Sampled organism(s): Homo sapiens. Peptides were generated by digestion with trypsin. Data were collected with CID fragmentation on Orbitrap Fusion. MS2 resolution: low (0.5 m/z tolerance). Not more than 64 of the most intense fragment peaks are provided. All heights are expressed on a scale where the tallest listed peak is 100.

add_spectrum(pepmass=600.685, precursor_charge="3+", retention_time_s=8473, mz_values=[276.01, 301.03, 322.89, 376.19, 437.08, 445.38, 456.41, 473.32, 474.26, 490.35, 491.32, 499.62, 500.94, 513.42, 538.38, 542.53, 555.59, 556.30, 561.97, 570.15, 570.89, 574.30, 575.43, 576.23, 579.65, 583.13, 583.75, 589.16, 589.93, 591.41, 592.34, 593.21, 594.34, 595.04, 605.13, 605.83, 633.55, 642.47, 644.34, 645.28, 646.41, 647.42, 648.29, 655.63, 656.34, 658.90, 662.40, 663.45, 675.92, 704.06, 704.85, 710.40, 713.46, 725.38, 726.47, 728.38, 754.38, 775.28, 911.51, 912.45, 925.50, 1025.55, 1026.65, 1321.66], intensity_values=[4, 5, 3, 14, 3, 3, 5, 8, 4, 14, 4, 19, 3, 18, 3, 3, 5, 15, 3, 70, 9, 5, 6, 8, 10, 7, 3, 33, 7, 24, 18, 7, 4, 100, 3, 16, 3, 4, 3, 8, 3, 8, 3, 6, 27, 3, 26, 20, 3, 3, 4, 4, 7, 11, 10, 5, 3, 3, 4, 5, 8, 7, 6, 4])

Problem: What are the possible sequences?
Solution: [TMT6plex]-GIDPIWNIATNK[TMT6plex]
Confidence: confident, 99%

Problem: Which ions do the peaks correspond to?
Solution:
* 376.19 = y1
* 445.38 = y6++
* 456.41 = b6++
* 473.32 = y2-NH3
* 490.35 = y2
* 491.32 = y2 13C
* 513.42 = b7++
* 538.38 = y7++
* 570.15 = b8++
* 574.30 = y3-NH3
* 591.41 = y3
* 605.83 = b9++
* 644.34 = y4-H2O
* 656.34 = b10++
* 662.40 = y4
* 725.38 = b5
* 911.51 = b6
* 1025.55 = b7
* 1026.65 = b7 13C

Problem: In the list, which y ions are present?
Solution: y1, y2, y3, y4, y6 and y7.

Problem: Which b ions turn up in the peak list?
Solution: b5, b6, b7, b8, b9 and b10.

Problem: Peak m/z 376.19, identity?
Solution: That peak, m/z 376.19, is y1: the last residue (K), charge 1+.